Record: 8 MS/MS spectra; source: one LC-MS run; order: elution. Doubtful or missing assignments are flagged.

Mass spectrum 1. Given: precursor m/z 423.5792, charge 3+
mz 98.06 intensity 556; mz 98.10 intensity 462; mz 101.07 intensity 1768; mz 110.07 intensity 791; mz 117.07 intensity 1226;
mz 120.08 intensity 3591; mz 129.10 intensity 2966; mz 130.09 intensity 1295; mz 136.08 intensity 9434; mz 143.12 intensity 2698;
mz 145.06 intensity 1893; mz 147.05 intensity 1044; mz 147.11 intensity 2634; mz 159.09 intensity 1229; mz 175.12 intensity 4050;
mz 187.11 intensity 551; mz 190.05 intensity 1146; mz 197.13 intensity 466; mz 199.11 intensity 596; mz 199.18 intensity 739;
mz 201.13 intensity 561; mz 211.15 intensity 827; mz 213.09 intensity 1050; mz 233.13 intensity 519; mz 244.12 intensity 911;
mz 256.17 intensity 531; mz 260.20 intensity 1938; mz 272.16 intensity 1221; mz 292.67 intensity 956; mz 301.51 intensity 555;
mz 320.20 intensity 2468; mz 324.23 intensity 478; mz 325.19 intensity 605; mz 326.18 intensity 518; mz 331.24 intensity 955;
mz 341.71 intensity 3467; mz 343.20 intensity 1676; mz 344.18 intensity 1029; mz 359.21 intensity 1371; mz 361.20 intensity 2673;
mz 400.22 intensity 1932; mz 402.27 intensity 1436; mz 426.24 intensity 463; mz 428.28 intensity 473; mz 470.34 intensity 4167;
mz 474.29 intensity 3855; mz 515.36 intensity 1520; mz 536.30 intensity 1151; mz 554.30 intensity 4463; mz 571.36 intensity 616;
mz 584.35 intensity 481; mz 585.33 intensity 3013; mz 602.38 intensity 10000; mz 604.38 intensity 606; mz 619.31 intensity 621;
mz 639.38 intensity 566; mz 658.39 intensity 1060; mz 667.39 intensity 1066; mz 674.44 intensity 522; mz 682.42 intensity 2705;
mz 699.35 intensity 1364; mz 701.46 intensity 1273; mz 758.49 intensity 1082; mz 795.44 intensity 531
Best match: AGK[Methyl]EPGLQIWR
Estimated probability: 65%
Other contenders: AGKE[Methyl]PGLQIWR - 25%
Localization is not certain.
Marked peaks for the leading candidate:
| m/z | ion |
|---|---|
| 175.12 | y1 |
| 361.20 | y2 |
| 474.29 | y3 |
| 400.22 | b4 |
| 554.30 | b6 |
| 667.39 | b7 |
| 795.44 | b8 |
| 325.19 | b7-H2O++ |
| 101.07 | a2 |
| 639.38 | a7 |
| 159.09 | imm W |

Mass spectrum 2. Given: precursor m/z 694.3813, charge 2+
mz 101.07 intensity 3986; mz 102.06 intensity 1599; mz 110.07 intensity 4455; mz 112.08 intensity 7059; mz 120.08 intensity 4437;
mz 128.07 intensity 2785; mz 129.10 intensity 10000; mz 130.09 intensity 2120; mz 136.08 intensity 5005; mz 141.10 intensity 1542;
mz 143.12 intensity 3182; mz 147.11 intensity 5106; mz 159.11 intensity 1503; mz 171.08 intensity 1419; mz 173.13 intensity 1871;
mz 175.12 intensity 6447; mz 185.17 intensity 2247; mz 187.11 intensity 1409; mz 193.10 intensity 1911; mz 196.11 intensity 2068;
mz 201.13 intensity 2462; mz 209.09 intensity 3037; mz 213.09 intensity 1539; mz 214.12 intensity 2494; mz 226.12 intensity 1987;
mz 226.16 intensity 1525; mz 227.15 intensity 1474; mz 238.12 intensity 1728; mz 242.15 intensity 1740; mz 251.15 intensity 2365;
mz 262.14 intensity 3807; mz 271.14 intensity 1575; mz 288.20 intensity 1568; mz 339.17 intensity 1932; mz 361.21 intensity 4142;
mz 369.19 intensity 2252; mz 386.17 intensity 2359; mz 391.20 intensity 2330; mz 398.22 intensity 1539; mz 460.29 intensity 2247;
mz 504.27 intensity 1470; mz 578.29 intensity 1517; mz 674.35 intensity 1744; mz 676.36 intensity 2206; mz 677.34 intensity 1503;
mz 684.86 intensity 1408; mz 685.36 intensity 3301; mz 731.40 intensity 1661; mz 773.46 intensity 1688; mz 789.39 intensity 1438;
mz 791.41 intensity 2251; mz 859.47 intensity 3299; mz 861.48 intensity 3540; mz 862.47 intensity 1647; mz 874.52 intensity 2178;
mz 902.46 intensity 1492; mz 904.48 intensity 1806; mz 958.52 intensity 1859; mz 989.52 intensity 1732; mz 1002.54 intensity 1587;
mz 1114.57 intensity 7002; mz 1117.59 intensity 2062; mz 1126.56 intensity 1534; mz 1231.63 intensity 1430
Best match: K[Formyl]GGDQTSLLVVDK
Estimated probability: 90%
Other contenders: none found
Matched intensity: 31%; Order taken from the database: S7-L9
Marked peaks:
| m/z | ion |
|---|---|
| 147.11 | y1 |
| 262.14 | y2 |
| 361.21 | y3 |
| 460.29 | y4 |
| 773.46 | y7 |
| 874.52 | y8 |
| 1117.59 | y10 |
| 1231.63 | y12 |
| 214.12 | b2 |
| 271.14 | b3 |
| 386.17 | b4 |
| 130.09 | y1-NH3 |
| 196.11 | b2-H2O |
| 129.10 | a1 |
| 685.36 | precursor-H2O++ |
| 101.07 | imm Q |

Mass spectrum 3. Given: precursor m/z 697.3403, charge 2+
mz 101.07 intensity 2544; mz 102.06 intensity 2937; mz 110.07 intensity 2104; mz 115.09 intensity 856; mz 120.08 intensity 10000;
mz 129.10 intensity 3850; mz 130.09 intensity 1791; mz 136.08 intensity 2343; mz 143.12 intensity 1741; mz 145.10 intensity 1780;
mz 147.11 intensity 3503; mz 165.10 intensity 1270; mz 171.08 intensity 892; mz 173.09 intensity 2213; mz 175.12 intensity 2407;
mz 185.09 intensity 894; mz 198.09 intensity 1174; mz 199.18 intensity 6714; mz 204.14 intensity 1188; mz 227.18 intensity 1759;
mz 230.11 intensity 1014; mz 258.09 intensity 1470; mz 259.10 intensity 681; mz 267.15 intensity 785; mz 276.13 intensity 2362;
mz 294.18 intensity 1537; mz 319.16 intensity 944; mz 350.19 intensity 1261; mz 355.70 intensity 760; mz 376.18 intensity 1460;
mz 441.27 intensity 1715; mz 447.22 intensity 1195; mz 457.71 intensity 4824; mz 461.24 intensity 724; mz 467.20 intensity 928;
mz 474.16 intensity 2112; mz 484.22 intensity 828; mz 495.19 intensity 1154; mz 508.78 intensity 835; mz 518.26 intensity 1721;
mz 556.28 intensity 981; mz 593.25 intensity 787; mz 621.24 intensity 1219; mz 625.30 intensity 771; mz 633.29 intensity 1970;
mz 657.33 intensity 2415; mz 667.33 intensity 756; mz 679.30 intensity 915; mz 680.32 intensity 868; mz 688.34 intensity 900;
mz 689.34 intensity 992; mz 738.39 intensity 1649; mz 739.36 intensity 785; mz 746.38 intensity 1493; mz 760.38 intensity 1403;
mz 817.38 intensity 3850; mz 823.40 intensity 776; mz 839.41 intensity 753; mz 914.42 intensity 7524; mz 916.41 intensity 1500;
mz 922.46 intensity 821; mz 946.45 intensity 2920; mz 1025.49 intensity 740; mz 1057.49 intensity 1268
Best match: TAFQEALDAAGD[Carbamidomethyl]K
Estimated probability: 70%
Other contenders: none found
Marked peaks:
| m/z | ion |
|---|---|
| 147.11 | y1 |
| 319.16 | y2 |
| 376.18 | y3 |
| 447.22 | y4 |
| 518.26 | y5 |
| 633.29 | y6 |
| 746.38 | y7 |
| 946.45 | y9 |
| 173.09 | b2 |
| 129.10 | y1-H2O |
| 130.09 | y1-NH3 |
| 145.10 | a2 |
| 101.07 | imm Q |
| 102.06 | imm E |
| 120.08 | imm F |

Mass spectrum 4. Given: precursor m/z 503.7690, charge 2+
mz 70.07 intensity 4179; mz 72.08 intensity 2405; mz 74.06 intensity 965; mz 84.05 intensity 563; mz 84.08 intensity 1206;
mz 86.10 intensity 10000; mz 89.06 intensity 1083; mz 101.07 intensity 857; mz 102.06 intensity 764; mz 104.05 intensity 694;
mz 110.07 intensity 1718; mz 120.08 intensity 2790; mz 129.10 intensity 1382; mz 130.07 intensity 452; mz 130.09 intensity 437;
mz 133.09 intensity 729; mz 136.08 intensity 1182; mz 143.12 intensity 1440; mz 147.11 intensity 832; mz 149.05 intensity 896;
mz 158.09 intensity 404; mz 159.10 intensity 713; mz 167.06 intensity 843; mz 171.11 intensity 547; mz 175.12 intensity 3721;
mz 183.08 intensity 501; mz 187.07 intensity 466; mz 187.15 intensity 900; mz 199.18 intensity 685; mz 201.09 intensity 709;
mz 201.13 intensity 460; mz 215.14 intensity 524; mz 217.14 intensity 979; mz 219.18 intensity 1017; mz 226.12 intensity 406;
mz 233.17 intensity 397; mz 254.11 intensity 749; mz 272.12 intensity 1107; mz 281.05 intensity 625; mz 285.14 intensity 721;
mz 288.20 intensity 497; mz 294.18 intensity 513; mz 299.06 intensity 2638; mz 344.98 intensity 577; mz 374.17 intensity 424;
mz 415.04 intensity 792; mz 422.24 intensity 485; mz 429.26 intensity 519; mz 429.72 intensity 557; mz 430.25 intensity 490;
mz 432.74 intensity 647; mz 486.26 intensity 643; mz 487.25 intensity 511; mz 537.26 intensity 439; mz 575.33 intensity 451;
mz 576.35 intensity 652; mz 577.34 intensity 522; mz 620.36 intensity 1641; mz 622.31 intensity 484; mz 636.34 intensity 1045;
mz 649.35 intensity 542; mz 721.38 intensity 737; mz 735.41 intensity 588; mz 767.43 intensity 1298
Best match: [Formyl]-ATAVVDGAFK
Estimated probability: 70%
Other contenders: none found
Marked peaks:
| m/z | ion |
|---|---|
| 147.11 | y1 |
| 294.18 | y2 |
| 422.24 | y4 |
| 537.26 | y5 |
| 636.34 | y6 |
| 735.41 | y7 |
| 201.09 | b2 |
| 272.12 | b3 |
| 129.10 | y1-H2O |
| 130.09 | y1-NH3 |
| 183.08 | b2-H2O |
| 254.11 | b3-H2O |
| 72.08 | imm V |
| 74.06 | imm T |
| 84.08 | imm K-NH3 |
| 120.08 | imm F |

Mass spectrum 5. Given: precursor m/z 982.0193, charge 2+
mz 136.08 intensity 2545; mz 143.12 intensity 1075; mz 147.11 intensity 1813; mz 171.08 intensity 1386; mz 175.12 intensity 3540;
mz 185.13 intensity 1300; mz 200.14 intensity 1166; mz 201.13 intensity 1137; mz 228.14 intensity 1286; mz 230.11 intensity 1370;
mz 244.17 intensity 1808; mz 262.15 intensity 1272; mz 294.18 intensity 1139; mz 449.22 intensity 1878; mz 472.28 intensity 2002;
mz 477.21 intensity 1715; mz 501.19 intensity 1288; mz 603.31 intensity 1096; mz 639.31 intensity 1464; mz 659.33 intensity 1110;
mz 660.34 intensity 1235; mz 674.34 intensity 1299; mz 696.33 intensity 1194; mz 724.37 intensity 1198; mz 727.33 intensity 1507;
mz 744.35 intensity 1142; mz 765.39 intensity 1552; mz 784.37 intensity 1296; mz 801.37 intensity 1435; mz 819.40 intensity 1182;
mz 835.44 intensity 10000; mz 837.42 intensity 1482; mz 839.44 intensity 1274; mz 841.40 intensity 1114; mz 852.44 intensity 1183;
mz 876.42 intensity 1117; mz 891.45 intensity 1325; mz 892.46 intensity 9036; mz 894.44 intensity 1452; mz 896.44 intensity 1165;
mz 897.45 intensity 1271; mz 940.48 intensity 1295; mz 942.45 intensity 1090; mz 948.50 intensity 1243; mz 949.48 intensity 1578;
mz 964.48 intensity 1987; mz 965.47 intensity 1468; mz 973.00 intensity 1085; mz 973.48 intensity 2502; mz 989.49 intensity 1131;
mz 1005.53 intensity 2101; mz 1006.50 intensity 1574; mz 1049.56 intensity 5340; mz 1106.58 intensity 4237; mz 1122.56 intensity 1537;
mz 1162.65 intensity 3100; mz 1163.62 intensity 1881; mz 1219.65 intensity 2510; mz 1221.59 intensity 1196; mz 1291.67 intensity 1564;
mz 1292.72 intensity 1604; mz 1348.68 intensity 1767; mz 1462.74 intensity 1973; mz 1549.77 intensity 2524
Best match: LATQSNEITIPVTFE[Carbamidomethyl]SR
Estimated probability: 70%
Other contenders: none found
Marked peaks:
| m/z | ion |
|---|---|
| 175.12 | y1 |
| 262.15 | y2 |
| 696.33 | y5 |
| 892.46 | y7 |
| 1005.53 | y8 |
| 1106.58 | y9 |
| 1219.65 | y10 |
| 1462.74 | y12 |
| 1549.77 | y13 |
| 839.44 | y14++ |
| 185.13 | b2 |
| 744.35 | b7 |
| 727.33 | b7-NH3 |
| 940.48 | b9-H2O |
| 973.00 | precursor-H2O++ |
| 973.48 | precursor-NH3++ |

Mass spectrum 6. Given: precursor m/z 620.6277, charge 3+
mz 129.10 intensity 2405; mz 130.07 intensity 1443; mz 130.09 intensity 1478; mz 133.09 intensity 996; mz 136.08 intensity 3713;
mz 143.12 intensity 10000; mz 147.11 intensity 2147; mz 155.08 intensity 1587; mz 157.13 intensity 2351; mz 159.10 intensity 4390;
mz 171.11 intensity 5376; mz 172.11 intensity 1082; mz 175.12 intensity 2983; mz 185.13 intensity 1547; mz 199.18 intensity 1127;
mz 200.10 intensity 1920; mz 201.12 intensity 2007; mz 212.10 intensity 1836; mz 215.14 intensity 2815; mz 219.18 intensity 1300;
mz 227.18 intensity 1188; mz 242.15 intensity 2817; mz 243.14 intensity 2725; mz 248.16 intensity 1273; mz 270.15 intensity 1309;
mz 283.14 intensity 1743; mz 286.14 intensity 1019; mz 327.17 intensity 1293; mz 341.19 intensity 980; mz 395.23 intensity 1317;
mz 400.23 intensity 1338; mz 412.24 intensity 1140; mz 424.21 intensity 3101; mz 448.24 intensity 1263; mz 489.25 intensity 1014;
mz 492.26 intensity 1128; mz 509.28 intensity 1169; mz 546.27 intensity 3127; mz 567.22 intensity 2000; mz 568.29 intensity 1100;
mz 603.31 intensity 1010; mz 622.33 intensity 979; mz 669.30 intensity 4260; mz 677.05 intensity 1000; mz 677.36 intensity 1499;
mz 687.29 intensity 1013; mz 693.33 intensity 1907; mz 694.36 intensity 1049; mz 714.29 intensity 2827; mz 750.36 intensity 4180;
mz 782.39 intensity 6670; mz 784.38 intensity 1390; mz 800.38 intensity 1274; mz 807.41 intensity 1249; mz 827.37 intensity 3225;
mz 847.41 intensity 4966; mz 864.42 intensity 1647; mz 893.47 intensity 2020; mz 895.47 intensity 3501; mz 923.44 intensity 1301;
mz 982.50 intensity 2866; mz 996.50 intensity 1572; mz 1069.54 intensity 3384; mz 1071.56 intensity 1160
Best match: DEAGH[Carbamidomethyl]FLWPGFGENAR
Estimated probability: 30%
Other contenders: [Carbamidomethyl]-DEAGHFLWPGFGENAR - 30%; DE[Carbamidomethyl]AGHFLWPGFGENAR - 5%
Localization is not certain.
Marked peaks for the leading candidate:
| m/z | ion |
|---|---|
| 175.12 | y1 |
| 546.27 | y5 |
| 693.33 | y6 |
| 750.36 | y7 |
| 847.41 | y8 |
| 424.21 | y8++ |
| 567.22 | b5 |
| 714.29 | b6 |
| 827.37 | b7 |

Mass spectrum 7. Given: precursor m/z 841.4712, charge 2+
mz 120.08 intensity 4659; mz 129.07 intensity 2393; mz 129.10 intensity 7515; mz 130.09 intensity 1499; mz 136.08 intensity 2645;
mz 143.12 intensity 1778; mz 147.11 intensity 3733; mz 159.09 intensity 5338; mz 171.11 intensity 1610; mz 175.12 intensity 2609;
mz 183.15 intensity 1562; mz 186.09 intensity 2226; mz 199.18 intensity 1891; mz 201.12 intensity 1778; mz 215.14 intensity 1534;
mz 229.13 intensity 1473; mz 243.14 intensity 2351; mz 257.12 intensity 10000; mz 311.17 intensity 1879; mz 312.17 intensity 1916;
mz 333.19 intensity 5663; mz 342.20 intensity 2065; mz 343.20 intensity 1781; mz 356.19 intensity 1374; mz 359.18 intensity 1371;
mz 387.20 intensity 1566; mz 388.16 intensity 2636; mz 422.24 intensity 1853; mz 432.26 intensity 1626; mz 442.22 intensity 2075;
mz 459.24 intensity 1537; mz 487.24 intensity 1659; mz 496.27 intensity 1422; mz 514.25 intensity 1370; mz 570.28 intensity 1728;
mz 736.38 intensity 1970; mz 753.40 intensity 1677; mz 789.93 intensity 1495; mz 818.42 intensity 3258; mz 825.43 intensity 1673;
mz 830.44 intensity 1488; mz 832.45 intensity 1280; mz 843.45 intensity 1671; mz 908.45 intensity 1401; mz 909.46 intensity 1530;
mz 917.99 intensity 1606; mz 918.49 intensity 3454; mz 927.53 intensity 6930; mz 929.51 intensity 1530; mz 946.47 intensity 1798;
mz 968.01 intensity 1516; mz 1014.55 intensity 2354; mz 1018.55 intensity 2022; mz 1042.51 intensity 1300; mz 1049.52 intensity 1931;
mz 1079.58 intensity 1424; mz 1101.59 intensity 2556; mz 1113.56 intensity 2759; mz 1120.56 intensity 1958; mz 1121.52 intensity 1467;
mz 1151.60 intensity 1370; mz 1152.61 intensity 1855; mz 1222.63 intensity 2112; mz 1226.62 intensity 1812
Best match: KVDIIADAAYSIFQK
Estimated probability: 60%
Other contenders: none found
Marked peaks:
| m/z | ion |
|---|---|
| 147.11 | y1 |
| 422.24 | y3 |
| 1042.51 | y9 |
| 1113.56 | y10 |
| 1226.62 | y11 |
| 343.20 | b3 |
| 129.10 | y1-H2O |
| 130.09 | y1-NH3 |
| 909.46 | y8-H2O |
| 832.45 | precursor-H2O++ |
| 120.08 | imm F |
| 136.08 | imm Y |

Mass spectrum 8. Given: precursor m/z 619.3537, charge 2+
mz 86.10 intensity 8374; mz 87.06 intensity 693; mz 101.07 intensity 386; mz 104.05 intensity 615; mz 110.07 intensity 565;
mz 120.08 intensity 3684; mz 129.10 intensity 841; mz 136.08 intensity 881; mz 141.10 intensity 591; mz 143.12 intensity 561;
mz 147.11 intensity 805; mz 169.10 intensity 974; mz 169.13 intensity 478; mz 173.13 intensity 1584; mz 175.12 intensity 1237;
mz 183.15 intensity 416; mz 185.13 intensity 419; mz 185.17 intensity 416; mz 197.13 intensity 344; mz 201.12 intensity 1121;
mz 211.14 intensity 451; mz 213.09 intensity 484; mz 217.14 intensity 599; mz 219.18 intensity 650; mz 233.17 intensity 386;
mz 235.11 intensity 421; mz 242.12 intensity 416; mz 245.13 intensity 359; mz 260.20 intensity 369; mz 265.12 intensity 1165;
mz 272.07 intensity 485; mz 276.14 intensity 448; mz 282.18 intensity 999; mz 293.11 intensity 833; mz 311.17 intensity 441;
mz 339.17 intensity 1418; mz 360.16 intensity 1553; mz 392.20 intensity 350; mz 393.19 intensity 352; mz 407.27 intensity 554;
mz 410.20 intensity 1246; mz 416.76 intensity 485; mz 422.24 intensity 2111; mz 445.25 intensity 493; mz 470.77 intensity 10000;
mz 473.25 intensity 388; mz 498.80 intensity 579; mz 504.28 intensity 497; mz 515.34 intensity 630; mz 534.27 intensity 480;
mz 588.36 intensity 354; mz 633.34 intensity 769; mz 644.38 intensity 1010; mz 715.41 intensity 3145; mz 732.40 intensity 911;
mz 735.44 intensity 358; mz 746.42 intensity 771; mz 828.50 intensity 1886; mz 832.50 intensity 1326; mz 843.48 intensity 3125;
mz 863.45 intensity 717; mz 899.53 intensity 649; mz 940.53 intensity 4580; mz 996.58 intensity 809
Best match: [Formyl]-VNPALAELNLR
Estimated probability: 90%
Other contenders: none found
Matched intensity: 32%; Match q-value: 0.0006; Order taken from the database: V1-N2, L8-L10
Marked peaks:
| m/z | ion |
|---|---|
| 175.12 | y1 |
| 515.34 | y4 |
| 644.38 | y5 |
| 715.41 | y6 |
| 828.50 | y7 |
| 899.53 | y8 |
| 996.58 | y9 |
| 498.80 | y9++ |
| 242.12 | b2 |
| 339.17 | b3 |
| 410.20 | b4 |
| 392.20 | b4-H2O |
| 393.19 | b4-NH3 |
| 311.17 | a3 |
| 282.18 | internal PAL |
| 86.10 | imm L/I |
| 87.06 | imm N |

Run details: The sample derives from Homo sapiens. Conditions of this sample: material: kidney biopsy, formalin-fixed paraffin-embedded; clinical group: focal segmental glomerulosclerosis (children). The proteins had been digested by trypsin. Measured on Q Exactive HF (HCD).